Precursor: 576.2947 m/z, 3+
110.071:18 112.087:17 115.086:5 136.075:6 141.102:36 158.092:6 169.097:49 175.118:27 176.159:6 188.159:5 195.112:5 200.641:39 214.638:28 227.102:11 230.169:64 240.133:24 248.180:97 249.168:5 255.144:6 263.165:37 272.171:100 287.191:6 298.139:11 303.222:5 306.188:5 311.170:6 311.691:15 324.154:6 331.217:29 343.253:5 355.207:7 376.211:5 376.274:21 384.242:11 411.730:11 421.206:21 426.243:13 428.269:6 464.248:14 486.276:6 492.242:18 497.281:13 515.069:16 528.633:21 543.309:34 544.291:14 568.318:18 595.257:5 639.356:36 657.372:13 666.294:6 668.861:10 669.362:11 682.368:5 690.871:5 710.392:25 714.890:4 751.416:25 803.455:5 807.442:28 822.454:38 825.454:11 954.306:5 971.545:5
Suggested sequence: (tmt)-TPPPEAPAAAAAT(ph)PR
Match confidence: 99%
Close rivals: none
PTMs: a TMT 6/10/11-plex tag on the N-terminus and phosphorylation on T13
Formula: C70[13C]4H121N19[15N]O25P
Calculated monoisotopic mass: 1725.8654 Da
Precursor error: -1.8 ppm
Share of listed intensity explained: 48%
Backbone bonds with an ion: 8 of 14
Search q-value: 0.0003
Precursor neutral mass: 1725.862 Da
Interpreted peaks:
y1 175.118
y2 272.171
y5 595.257
y6 666.294
b1 331.217
b2 428.269
b5 751.416
b6 822.454
y1-NH3 158.092
y2-NH3 255.144
y3-H3PO4 355.207
y4-H3PO4 426.243
y5-H3PO4 497.281
y6-H3PO4 568.318
y7-H3PO4 639.356
y8-H3PO4 710.392
y9-H3PO4 807.442
a1 303.222
APA internal 240.133
PEA internal 298.139
APAA internal 311.170
PPE internal 324.154
PPPE internal 421.206
PPPEA internal 492.242
imm(R-NH3) 112.087
cleaved tag 230.169

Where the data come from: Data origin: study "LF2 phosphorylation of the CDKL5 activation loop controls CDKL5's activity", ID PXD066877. Material from Chlamydomonas reinhardtii was analysed. The sample: method: TMT 6-plex, Q Exactive Plus. Digestion: trypsin. Fragmentation type: HCD.